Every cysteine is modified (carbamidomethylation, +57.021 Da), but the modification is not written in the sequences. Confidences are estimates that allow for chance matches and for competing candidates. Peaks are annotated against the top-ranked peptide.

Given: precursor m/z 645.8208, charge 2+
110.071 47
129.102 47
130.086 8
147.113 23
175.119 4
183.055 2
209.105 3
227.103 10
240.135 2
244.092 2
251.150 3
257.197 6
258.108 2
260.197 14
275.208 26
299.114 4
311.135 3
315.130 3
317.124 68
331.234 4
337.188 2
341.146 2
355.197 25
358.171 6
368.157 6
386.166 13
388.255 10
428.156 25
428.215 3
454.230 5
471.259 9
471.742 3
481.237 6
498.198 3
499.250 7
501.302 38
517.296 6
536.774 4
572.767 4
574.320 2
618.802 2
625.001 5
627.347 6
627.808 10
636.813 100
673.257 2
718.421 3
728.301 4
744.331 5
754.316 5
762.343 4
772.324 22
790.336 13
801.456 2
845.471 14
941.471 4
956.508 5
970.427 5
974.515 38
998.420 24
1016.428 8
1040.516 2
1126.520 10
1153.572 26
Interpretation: no confident match
Measured neutral mass: 1289.627 Da

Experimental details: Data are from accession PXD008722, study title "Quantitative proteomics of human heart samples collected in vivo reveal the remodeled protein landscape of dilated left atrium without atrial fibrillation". The sample was taken from Homo sapiens. Conditions of this sample: material: right atrium biopsy; clinical group: mitral valve regurgitation; fraction: 7. Proteolysis: trypsin. Spectra from Q Exactive, fragmentation method HCD.